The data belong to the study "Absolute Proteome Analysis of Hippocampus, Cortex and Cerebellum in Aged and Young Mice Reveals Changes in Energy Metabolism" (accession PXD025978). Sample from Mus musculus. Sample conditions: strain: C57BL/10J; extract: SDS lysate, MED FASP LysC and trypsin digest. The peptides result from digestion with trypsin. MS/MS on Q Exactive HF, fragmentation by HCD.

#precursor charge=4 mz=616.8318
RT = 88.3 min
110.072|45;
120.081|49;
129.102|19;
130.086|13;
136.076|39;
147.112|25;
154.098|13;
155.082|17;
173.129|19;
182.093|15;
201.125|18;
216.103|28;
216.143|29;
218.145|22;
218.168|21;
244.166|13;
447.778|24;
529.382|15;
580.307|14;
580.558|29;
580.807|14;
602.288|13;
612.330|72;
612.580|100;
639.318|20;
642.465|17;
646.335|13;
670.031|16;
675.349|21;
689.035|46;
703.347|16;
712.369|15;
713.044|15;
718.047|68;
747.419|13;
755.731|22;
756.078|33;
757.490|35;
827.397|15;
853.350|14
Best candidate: QALSGFGYRLSDQFHDILIRK - very likely
Modified residues: none | Formula: C112H174N32O31 | Calculated monoisotopic mass: 2463.3023 Da | Share of listed intensity explained: 64% | From protein: Programmed cell death protein 6 (Pdcd6, P12815) | Precursor neutral mass: 2463.298 Da | Order not fixed by the main ion series: Q1-L3, F6-F14, L18-R20
Fragment assignments: y1 at 147.112; y4 at 529.382; y5 at 642.465; y6 at 757.490; y7²⁺ at 447.778; y16³⁺ at 670.031; y17³⁺ at 689.035; y18³⁺ at 718.047; y1-H2O at 129.102; y1-NH3 at 130.086; b2-H2O at 182.093; b12-H2O²⁺ at 639.318; b13-H2O²⁺ at 703.347; p-H2O⁴⁺ at 612.330; p-NH3⁴⁺ at 612.580; int(LS-CO) at 173.129; int(LS) at 201.125; Imm-H at 110.072; Imm-F at 120.081; Imm-Y at 136.076